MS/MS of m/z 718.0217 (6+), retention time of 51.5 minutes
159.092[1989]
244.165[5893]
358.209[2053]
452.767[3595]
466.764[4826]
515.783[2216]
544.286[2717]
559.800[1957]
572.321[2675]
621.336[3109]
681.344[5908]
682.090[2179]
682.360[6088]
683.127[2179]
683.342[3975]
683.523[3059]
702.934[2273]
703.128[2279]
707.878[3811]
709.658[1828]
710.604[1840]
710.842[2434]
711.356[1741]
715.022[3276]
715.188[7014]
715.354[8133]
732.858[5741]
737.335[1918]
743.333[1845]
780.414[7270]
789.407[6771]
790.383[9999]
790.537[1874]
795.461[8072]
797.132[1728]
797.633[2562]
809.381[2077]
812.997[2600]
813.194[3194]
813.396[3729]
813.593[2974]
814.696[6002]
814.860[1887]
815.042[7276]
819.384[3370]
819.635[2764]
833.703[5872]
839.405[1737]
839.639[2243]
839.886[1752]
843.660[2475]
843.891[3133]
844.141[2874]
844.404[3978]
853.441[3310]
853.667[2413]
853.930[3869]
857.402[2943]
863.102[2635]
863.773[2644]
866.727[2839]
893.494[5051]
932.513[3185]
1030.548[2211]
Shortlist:
- LRQFHLHWGSSDDHGSEHTVDGVKYAAELHLVHWNPK (99%)
PTMs: none; Formula: C194H280N58O55; Calculated mass: 4302.0896 Da; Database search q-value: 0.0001; Source protein: Carbonic anhydrase 3 (Ca3, P16015); Taxon: Mus musculus; Measured neutral mass: 4302.087 Da; Order not shown by the fragments: L1-L6, G9-D12, G15-H18, V20-D21, A26-E28, P36-K37
Matched peaks:
159.09  W immonium
244.17  y2
358.21  y3
466.76  b7(2+)
515.78  y8(2+)
544.29  y4
559.80  b8(2+)
572.32  y9(2+)
621.34  y16(3+)
681.34  y5
707.88  y12(2+)
709.66  b18(3+)
715.02  parent-18(6+)
715.19  parent-17(6+)
715.35  parent-17(6+)+i
732.86  b12(2+)
743.33  b19(3+)
780.41  y6
789.41  y13(2+)
790.38  b13(2+)
795.46  b6
814.70  b21(3+)
833.70  b22(3+)
853.44  y14(2+)
863.10  y23(3+)
866.73  b23(3+)
893.49  y7
932.51  b7
1030.55  y8

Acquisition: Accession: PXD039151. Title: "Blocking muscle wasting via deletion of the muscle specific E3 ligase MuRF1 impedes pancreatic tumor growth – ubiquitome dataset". The sample comes from Mus musculus. Tibialis anterior muscles pooled per group (3-6 mice), proteins extracted and trypsin digested, diGly (K-ε-GG) peptides enriched with the PTMScan Ubiquitin Remnant Motif kit, LC-MS/MS on Orbitrap Fusion Lumos. Experimental condition: material: tibialis anterior muscle (pooled); extract: diGly (K-ε-GG) ubiquitin remnant peptide enrichment. Proteins were cut into peptides with trypsin. For these measurements the instrument was Orbitrap Fusion Lumos and fragmentation was done by HCD.